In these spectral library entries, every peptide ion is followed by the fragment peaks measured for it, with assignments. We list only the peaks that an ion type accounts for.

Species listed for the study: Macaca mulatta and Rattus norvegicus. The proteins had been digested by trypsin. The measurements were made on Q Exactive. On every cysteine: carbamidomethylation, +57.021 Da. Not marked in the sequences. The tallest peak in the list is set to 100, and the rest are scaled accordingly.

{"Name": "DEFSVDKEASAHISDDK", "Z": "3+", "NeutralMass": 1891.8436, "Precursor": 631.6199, "ions": [[147.112,50,"y1"],[217.081,85,"a2"],[245.076,72,"b2"],[262.139,100,"y2"],[338.180,36,"HIS internal"],[464.194,45,"y4"],[577.277,38,"y5"],[714.332,33,"y6"],[751.350,19,"y14^2+"],[872.408,16,"y8"],[943.436,17,"y9"],[1054.474,18,"y10-H2O"],[1072.477,34,"y10"]]}
Confidence: 0.99